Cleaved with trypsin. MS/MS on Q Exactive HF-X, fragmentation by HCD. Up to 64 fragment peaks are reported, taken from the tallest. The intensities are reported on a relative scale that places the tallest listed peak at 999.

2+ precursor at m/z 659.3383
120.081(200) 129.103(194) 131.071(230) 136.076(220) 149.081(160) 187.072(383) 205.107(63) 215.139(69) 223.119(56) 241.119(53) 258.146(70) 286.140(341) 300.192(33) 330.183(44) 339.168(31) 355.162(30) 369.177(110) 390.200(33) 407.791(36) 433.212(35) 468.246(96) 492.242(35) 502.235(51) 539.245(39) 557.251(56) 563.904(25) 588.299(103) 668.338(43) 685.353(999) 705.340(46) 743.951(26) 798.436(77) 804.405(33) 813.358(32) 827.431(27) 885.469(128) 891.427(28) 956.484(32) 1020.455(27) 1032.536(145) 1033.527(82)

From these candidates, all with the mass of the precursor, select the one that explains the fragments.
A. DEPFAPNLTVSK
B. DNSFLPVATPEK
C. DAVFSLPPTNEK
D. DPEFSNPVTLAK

C, i.e. DAVFSLPPTNEK.

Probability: 0.99
Fragment ions: y3 (390.200), y5 (588.299), y6 (685.353), y7 (798.436), y8 (885.469), y9 (1032.536), b2 (187.072), b3 (286.140), b4 (433.212), b8 (827.431), y1-H2O (129.103), b5-H2O (502.235), a3 (258.146), int PPTNE (539.245), immonium F (120.081)